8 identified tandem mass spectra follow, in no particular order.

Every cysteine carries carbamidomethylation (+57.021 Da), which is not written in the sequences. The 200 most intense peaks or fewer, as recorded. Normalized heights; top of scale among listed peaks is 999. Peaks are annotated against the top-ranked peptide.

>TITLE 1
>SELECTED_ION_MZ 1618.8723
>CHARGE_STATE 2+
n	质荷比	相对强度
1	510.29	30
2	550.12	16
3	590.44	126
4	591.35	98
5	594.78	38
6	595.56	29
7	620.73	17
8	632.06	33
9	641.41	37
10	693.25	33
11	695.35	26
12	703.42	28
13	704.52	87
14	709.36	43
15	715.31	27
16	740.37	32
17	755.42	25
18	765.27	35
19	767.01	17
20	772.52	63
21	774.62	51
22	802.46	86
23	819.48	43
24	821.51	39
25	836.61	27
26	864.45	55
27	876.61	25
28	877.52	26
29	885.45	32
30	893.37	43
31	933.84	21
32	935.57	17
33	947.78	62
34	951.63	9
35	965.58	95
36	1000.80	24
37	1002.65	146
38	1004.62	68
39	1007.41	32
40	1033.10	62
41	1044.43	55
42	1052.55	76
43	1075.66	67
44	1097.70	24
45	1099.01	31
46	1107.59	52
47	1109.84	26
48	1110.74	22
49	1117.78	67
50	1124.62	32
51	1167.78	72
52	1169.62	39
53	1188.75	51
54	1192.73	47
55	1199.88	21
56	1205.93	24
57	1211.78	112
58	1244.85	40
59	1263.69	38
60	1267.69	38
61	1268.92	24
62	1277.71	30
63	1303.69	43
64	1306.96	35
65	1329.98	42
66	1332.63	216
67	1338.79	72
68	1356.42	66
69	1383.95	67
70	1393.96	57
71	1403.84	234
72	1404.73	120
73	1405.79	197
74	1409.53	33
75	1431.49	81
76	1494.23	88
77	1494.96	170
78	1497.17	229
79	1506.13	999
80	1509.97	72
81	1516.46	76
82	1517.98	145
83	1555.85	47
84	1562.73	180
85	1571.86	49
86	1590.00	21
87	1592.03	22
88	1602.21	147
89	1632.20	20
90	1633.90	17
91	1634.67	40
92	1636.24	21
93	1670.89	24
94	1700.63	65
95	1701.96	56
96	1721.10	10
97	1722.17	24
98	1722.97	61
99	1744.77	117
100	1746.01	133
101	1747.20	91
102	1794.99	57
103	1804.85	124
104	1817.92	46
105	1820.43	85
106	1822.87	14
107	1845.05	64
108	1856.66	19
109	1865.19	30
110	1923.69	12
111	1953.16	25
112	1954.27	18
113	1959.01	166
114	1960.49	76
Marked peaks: 1403.84 y14 | 1002.65 y10 | 590.44 y6 | 1404.73 y14 isotope | 1744.77 y17 | 802.46 y8 | 1117.78 y11 | 1393.96 b14 | 1188.75 y12 | 703.42 y7 | 1109.84 b11 | 1110.74 b11 isotope | 1721.10 b17
First choice: NIPGVQVTTAQGLNVLDITNADSLVITEAAAK (strong)
Calculated monoisotopic mass: 3235.7300 Da | Share of listed intensity explained: 14% | Organism: Staphylococcus aureus

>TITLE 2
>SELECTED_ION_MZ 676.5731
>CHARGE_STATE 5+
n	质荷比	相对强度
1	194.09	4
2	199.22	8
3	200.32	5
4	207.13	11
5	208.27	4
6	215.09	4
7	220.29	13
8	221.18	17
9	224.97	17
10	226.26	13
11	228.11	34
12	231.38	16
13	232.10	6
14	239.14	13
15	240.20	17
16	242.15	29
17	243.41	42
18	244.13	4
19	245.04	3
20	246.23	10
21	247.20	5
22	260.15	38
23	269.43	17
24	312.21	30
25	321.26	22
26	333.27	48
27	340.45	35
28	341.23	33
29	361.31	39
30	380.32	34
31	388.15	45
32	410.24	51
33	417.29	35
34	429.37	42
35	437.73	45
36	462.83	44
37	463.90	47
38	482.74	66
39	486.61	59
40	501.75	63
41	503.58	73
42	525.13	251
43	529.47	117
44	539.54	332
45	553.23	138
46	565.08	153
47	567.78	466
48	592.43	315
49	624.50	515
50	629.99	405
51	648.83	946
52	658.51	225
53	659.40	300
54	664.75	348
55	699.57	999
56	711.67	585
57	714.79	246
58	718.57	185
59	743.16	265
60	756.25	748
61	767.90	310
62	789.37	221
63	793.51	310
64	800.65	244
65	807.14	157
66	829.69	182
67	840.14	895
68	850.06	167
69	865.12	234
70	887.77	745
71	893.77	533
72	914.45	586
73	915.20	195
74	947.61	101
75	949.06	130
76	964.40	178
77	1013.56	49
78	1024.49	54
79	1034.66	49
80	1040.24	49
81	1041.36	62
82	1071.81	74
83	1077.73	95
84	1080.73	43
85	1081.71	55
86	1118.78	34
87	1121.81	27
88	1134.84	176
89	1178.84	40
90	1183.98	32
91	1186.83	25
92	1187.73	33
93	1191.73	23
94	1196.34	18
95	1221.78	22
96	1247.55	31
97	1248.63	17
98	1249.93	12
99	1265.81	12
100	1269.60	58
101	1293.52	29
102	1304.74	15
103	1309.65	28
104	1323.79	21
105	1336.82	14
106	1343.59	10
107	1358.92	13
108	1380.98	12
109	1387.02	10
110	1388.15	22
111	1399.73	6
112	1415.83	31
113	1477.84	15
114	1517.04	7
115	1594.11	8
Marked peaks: 648.83 y19+++ | 887.77 y17++ | 711.67 y21+++ | 624.50 b11++ | 567.78 b10++ | 629.99 y18+++ | 539.54 b9++ | 592.43 y17+++ | 743.16 y22-H2O+++ | 718.57 b13++ | 829.69 y7 | 964.40 b8 | 949.06 b18-H2O++ | 947.61 b8-NH3 | 1077.73 b9 | 482.74 b8++ | 388.15 y3 | 1247.55 b11 | 1248.63 b11 isotope
First choice: LGFKEMEEIGLSTGLPLVLHGGTGIPTKDIQK (strong)
Calculated monoisotopic mass: 3377.8269 Da | Share of listed intensity explained: 37% | Organism: Staphylococcus aureus

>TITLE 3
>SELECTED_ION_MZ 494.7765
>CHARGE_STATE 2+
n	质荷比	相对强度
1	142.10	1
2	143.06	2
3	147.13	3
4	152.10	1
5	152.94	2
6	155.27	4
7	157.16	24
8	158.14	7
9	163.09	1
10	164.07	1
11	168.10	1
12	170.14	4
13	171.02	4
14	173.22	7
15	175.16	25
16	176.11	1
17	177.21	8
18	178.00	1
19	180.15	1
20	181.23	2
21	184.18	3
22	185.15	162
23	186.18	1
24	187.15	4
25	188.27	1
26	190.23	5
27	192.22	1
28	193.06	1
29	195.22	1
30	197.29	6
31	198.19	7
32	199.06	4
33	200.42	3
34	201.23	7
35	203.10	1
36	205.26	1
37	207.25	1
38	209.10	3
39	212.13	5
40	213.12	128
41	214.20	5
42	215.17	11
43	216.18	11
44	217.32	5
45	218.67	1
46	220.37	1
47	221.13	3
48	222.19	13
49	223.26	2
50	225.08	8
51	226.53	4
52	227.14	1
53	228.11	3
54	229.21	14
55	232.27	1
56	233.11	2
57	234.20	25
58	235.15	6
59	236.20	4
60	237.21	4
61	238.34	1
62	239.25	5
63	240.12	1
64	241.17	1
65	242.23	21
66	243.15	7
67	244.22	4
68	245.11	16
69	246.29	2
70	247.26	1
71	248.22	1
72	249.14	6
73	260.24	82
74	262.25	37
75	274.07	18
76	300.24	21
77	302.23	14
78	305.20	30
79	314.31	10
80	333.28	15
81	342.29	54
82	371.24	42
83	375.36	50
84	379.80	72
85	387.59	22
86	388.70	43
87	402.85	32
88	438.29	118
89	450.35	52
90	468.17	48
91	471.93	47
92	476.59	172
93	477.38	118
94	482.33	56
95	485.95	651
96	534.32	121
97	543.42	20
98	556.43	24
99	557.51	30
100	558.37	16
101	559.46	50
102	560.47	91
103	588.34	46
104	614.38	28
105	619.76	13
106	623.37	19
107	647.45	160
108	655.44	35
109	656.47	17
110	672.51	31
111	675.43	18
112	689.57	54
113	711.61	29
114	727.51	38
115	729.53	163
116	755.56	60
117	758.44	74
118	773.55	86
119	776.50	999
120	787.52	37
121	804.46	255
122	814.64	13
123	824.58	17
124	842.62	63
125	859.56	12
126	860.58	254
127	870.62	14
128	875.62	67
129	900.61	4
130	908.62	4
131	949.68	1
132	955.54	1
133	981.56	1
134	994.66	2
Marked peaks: 776.50 y6 | 485.95 prec-H2O++ | 185.15 a2 | 647.45 y5 | 213.12 b2 | 534.32 y4 | 438.29 y7++ | 758.44 y6-H2O | 875.62 y7 | 842.62 b7 | 755.56 b6 | 342.29 b3 | 371.24 y3 | 727.51 a6 | 234.20 y2
First choice: IVELYHSK (very strong)
Calculated monoisotopic mass: 987.5389 Da | Share of listed intensity explained: 51% | Organism: Staphylococcus aureus

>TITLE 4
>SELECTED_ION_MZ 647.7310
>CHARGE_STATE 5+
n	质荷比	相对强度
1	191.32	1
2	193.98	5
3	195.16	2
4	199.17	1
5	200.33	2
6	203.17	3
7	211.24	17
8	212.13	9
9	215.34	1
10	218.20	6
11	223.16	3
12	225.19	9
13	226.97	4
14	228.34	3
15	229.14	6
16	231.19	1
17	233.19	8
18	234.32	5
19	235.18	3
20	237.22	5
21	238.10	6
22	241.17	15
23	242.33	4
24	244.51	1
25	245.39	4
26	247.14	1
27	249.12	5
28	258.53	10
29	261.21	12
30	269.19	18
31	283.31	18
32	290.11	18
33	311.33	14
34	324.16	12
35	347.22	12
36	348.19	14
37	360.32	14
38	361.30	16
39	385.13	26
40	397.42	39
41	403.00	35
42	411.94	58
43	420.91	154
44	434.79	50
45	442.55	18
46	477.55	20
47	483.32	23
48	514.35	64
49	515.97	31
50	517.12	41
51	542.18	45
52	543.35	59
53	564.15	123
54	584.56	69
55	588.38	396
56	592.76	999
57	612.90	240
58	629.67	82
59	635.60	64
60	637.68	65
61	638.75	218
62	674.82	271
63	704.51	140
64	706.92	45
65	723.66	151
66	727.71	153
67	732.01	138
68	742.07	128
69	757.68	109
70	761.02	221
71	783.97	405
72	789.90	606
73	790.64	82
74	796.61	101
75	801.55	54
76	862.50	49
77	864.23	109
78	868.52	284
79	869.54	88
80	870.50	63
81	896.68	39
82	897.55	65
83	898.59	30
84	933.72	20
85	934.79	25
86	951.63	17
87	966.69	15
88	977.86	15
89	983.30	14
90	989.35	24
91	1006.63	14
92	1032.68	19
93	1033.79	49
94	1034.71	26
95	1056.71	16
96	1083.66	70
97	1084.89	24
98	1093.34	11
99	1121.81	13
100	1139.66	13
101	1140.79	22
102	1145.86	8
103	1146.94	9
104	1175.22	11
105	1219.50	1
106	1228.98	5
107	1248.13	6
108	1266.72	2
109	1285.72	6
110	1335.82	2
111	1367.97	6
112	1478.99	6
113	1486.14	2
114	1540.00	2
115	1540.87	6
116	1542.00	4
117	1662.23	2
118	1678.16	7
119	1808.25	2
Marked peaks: 789.90 y21+++ | 783.97 y21-H2O+++ | 588.38 y5 | 868.52 b7 | 674.82 y18+++ | 723.66 y19+++ | 757.68 y20+++ | 869.54 b7 isotope | 629.67 y11++ | 514.35 y14+++ | 434.79 b7++ | 517.12 y9++ | 403.00 y7++ | 385.13 b6++ | 989.35 b17++ | 483.32 b8++
First choice: YFTKNDVPTFAICHGPQILIDTDDLKGR (very strong)
Calculated monoisotopic mass: 3233.6179 Da | Share of listed intensity explained: 38% | Organism: Staphylococcus aureus

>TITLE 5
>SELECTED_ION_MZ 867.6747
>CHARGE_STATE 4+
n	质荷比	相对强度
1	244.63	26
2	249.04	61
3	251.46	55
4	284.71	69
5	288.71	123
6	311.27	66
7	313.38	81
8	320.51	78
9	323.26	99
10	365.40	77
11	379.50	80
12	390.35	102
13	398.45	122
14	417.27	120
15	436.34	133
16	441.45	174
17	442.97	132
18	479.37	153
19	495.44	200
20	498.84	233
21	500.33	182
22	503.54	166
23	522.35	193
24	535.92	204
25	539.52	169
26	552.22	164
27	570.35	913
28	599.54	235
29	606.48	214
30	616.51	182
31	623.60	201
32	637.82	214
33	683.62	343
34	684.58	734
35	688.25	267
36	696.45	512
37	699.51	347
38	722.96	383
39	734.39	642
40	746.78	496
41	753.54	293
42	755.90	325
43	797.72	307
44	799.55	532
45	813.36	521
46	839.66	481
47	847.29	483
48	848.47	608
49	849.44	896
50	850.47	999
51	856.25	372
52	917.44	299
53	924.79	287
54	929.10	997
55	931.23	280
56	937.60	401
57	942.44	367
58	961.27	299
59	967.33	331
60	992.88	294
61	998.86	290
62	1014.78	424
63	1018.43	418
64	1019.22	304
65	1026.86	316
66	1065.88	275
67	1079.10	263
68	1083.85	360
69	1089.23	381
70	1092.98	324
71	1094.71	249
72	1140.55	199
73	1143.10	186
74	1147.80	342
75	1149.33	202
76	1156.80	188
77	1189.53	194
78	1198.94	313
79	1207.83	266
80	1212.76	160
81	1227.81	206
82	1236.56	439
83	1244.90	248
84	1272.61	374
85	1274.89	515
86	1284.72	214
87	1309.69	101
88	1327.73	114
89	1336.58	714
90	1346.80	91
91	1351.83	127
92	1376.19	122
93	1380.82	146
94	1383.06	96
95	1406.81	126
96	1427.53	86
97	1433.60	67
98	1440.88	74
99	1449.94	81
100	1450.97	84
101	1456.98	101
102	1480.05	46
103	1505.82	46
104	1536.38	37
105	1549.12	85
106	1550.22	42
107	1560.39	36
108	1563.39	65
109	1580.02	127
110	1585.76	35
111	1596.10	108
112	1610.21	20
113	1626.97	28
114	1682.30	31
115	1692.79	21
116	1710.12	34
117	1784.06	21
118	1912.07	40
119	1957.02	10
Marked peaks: 570.35 y5 | 684.58 y6 | 1336.58 b24++ | 1274.89 b11 | 1014.78 b9 | 942.44 b17++ | 1083.85 b20-H2O++ | 1092.98 b20++ | 1198.94 b22-H2O++ | 797.72 y7 | 992.88 b18++ | 1207.83 b22++ | 1284.72 y11 | 1227.81 y22++ | 503.54 b4 | 390.35 b3 | 1449.94 b26++ | 1440.88 b26-H2O++ | 1585.76 y14
First choice: IFELEGDLPLFPGHGPYTTVDDEQLNPFLHG (strong)
Calculated monoisotopic mass: 3466.6721 Da | Share of listed intensity explained: 22% | Organism: Staphylococcus aureus

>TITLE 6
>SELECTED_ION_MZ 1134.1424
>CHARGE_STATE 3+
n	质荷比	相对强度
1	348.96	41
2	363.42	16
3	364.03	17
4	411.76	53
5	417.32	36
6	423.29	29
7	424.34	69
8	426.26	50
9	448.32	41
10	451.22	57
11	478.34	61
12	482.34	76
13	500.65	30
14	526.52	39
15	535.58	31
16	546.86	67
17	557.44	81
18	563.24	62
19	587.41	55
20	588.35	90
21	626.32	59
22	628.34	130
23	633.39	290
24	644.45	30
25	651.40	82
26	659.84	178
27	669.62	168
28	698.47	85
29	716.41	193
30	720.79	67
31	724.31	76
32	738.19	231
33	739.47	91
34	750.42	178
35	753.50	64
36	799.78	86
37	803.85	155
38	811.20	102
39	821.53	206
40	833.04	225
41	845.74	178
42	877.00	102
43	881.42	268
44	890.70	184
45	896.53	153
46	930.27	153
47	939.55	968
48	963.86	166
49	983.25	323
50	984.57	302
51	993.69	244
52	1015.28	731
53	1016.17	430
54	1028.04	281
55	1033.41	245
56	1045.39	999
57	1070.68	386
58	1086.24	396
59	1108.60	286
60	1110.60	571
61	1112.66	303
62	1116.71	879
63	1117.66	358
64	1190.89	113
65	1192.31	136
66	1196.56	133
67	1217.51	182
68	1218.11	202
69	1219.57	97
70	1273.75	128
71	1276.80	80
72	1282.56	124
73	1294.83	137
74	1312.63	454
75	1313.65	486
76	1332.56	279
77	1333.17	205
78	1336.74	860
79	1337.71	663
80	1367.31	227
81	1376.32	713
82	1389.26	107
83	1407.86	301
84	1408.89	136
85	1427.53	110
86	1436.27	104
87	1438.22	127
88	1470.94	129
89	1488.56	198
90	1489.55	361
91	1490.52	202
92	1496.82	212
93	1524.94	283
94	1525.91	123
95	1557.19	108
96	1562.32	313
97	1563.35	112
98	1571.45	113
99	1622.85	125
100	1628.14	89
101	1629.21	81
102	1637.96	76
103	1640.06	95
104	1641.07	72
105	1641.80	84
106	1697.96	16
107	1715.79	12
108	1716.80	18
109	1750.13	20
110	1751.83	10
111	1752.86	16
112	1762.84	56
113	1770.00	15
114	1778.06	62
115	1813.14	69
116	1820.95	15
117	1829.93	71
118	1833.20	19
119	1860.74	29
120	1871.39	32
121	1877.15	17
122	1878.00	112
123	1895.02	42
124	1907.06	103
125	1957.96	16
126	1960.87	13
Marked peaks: 1045.39 y17++ | 1336.74 y10 | 1337.71 y10 isotope | 1312.63 b12 | 1489.55 b26++ | 1407.86 b25++ | 633.39 b6-H2O | 1524.94 y12 | 881.42 b16++ | 1033.41 b19++ | 1496.82 b14 | 821.53 b8-H2O | 716.41 y5 | 1217.51 y20++ | 845.74 y6 | 1622.85 y13-NH3 | 1525.91 y12 isotope | 588.35 b16+++ | 1628.14 b28++ | 698.47 y5-H2O | 651.40 b6 | 424.34 y3 | 587.41 y4 | 423.29 y6++
First choice: (-17.03)-QVESSHSTESQEPSHQDSTPQHEEEYYNK (strong)
Calculated monoisotopic mass: 3399.4036 Da | Share of listed intensity explained: 29% | Organism: Staphylococcus aureus

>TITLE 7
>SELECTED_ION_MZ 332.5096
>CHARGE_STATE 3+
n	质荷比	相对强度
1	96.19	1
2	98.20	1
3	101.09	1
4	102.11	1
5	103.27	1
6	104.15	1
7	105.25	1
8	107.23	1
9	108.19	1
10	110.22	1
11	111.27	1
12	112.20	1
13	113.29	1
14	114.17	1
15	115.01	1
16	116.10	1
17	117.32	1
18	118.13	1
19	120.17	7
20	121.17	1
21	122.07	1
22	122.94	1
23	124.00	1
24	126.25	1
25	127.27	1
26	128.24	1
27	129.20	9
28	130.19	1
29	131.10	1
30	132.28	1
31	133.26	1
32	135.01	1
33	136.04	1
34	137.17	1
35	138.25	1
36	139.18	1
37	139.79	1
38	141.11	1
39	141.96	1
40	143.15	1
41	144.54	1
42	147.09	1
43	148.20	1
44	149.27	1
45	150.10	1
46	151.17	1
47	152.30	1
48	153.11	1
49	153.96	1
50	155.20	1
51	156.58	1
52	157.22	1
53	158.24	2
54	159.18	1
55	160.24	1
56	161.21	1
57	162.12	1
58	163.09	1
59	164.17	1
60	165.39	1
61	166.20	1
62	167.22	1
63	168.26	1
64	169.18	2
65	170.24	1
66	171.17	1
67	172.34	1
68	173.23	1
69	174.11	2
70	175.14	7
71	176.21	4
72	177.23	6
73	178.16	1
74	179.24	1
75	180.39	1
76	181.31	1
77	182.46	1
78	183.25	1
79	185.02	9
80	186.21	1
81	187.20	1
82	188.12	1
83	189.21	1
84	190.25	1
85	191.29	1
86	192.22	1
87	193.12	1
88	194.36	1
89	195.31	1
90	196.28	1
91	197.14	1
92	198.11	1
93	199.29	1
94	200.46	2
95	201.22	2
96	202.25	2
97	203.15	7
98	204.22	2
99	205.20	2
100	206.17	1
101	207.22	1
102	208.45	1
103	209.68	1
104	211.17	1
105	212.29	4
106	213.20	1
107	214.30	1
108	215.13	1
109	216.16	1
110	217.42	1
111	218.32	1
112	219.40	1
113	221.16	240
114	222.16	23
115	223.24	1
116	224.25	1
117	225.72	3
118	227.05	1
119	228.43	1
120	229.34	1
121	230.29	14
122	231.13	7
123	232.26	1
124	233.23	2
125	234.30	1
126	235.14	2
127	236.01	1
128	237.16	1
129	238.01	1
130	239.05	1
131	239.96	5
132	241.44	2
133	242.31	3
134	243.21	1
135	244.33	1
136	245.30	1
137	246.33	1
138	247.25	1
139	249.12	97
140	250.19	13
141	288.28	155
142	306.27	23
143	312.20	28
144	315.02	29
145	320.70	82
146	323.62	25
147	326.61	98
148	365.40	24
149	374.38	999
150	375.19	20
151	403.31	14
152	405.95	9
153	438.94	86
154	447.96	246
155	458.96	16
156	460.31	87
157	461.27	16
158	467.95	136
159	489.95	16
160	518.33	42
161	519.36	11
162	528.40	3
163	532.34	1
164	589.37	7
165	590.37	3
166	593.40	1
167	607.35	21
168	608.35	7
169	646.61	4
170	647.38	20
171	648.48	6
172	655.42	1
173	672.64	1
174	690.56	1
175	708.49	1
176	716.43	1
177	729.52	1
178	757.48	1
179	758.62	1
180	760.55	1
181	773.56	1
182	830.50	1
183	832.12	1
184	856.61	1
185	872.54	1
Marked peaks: 374.38 y6++ | 447.96 y7++ | 221.16 a2 | 288.28 y2 | 326.61 prec-H2O+++ | 249.12 b2 | 460.31 b4-H2O | 438.94 y7-H2O++ | 518.33 y4 | 315.02 y5-H2O++ | 323.62 y5++ | 365.40 y6-H2O++ | 461.27 b4-H2O isotope | 519.36 y4 isotope
First choice: TFTKDDIR (very strong)
Calculated monoisotopic mass: 994.5084 Da | Share of listed intensity explained: 78%

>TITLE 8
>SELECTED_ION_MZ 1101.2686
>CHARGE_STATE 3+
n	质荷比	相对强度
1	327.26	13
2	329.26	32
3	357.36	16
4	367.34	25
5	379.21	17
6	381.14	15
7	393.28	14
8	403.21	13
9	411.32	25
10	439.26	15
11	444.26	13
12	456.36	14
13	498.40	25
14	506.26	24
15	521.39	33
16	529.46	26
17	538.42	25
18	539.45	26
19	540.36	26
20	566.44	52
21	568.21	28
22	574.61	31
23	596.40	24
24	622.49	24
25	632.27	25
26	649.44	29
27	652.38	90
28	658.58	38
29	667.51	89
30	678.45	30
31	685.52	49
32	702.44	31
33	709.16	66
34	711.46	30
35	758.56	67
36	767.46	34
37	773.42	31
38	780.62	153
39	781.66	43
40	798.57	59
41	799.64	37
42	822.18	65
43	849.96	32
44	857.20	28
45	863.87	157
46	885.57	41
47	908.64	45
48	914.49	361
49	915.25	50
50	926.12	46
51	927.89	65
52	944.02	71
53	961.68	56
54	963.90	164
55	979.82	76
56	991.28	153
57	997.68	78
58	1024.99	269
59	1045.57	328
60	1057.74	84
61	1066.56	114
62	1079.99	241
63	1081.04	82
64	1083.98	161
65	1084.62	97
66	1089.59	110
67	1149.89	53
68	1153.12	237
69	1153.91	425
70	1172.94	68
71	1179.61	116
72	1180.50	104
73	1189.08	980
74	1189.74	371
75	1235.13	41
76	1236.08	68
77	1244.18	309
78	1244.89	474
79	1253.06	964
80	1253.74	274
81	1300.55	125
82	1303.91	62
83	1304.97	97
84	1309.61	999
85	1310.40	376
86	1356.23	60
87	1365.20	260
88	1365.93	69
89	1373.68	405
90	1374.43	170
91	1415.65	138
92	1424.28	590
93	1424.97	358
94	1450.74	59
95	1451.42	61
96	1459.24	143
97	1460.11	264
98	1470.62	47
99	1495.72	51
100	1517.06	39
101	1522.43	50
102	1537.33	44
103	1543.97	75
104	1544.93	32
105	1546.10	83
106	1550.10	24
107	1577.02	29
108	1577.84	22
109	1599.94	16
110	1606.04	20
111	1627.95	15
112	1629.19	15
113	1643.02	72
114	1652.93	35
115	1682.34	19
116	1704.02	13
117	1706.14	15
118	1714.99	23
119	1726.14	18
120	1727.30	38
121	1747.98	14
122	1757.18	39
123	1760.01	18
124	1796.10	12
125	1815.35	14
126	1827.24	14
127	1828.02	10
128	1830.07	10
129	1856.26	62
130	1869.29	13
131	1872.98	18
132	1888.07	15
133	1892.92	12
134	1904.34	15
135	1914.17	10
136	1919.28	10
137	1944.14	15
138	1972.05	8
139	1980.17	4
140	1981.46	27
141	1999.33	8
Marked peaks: 1309.61 y24++ | 1189.08 y22++ | 1253.06 y23++ | 1373.68 y25++ | 914.49 y17++ | 1045.57 y19++ | 1153.12 y21++ | 963.90 y18++ | 863.87 y16++ | 1459.24 y27++ | 1300.55 y24-H2O++ or y24-NH3++ | 1179.61 y22-H2O++ | 652.38 y12++ | 667.51 b7-H2O | 997.68 b10 | 758.56 y14++ | 798.57 b8 | 566.44 y10++ | 685.52 b7 | 799.64 b8 isotope | 773.42 y7 | 1577.02 b15 | 1577.84 b15 isotope
First choice: VLTAATQLQATDYVTPIVLGDETKVQSLAQK (very strong)
Calculated monoisotopic mass: 3300.7817 Da | Share of listed intensity explained: 39% | Organism: Staphylococcus aureus

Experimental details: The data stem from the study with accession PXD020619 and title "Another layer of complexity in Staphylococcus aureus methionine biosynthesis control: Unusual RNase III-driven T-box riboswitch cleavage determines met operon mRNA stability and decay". Sampled organism(s): Staphylococcus aureus subsp. aureus str. Newman. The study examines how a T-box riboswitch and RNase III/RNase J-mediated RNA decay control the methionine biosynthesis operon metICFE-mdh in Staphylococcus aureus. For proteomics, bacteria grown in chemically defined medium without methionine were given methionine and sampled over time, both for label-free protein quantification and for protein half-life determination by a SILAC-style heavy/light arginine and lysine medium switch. Peptides were generated by digestion with trypsin. Low-resolution MS/MS; allow 0.5 m/z on fragment masses.